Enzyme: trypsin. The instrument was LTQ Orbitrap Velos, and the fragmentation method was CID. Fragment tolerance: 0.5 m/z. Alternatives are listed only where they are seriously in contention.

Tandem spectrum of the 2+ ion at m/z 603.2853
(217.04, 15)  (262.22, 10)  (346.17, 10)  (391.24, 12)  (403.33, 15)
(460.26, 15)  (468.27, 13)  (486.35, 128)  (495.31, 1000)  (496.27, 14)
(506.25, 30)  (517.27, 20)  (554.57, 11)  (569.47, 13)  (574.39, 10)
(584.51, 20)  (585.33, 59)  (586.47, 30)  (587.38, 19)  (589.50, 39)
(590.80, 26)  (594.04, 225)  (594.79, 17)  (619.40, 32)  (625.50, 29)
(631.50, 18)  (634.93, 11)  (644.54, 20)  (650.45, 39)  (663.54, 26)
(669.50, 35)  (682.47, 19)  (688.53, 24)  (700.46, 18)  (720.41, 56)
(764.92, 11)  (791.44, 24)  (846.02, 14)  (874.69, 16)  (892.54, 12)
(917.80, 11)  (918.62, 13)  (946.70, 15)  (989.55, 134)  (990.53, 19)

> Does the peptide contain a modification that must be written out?
No modification to report.

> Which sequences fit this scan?
  SEPTATLDESR | secure, 99%

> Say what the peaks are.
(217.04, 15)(?)  (262.22, 10)(?)  (346.17, 10)(?)  (391.24, 12)(?)  (403.33, 15)(?)
(460.26, 15)(?)  (468.27, 13)(?)  (486.35, 128)(b5)  (495.31, 1000)(y9(2+))  (496.27, 14)(?)
(506.25, 30)(y4)  (517.27, 20)(?)  (554.57, 11)(?)  (569.47, 13)(?)  (574.39, 10)(?)
(584.51, 20)(?)  (585.33, 59)(?)  (586.47, 30)(?)  (587.38, 19)(?)  (589.50, 39)(?)
(590.80, 26)(?)  (594.04, 225)(p-H2O(2+))  (594.79, 17)(?)  (619.40, 32)(y5)  (625.50, 29)(?)
(631.50, 18)(?)  (634.93, 11)(?)  (644.54, 20)(?)  (650.45, 39)(?)  (663.54, 26)(?)
(669.50, 35)(?)  (682.47, 19)(?)  (688.53, 24)(?)  (700.46, 18)(?)  (720.41, 56)(y6)
(764.92, 11)(?)  (791.44, 24)(y7)  (846.02, 14)(?)  (874.69, 16)(?)  (892.54, 12)(?)
(917.80, 11)(?)  (918.62, 13)(?)  (946.70, 15)(?)  (989.55, 134)(y9)  (990.53, 19)(y9 M+1)

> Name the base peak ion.
Assignment for m/z 495.31: y9(2+), i.e. the last 9 residues (PTATLDESR), charge 2+.

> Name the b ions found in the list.
b5.